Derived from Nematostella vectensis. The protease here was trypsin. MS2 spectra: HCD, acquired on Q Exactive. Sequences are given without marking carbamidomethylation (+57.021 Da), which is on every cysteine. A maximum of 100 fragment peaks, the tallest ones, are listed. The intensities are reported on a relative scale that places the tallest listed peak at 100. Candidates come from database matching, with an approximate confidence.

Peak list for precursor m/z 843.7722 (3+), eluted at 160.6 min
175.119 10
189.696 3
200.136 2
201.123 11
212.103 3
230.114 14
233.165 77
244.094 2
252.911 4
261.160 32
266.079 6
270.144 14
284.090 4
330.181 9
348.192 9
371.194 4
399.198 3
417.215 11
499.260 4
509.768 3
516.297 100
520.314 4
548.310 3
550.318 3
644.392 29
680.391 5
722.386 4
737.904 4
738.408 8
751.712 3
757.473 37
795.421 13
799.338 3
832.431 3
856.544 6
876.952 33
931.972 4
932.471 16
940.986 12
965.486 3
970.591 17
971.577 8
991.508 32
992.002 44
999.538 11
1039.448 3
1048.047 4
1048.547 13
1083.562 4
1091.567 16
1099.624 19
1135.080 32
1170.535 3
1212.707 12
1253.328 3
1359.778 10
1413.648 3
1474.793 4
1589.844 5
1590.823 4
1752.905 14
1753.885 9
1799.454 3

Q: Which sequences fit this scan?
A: FLSSLTQYDDFLENVLKPLMR
Probability: 99%

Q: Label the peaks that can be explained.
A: 175.119 is y1, 516.297 is y4, 644.392 is y5, 757.473 is y6, 856.544 is y7, 970.591 is y8, 1099.624 is y9, 550.318 is y9++, 1212.707 is y10, 1359.778 is y11, 680.391 is y11++, 1474.793 is y12, 737.904 is y12++, 1589.844 is y13, 795.421 is y13++, 1752.905 is y14, 876.952 is y14++, 940.986 is y15++, 991.508 is y16++, 1048.047 is y17++, 1091.567 is y18++, 1135.080 is y19++, 261.160 is b2, 348.192 is b3, 548.310 is b5, 1170.535 is b10, 931.972 is y15-H2O++, 932.471 is y15-NH3++, 330.181 is b3-H2O, 417.215 is b4-H2O, 1413.648 is b12-NH3, 233.165 is a2, 520.314 is a5, 201.123 is int. LS, 212.103 is int. TQ-H2O, 230.114 is int. TQ, 244.094 is int. EN, 992.002 is y16++ isotope

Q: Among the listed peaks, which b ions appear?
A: b2, b3, b5 and b10.

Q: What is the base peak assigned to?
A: The ion observed at m/z 516.297 is y4. It represents the last 4 residues (PLMR), charge 1+.

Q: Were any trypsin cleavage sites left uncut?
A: No.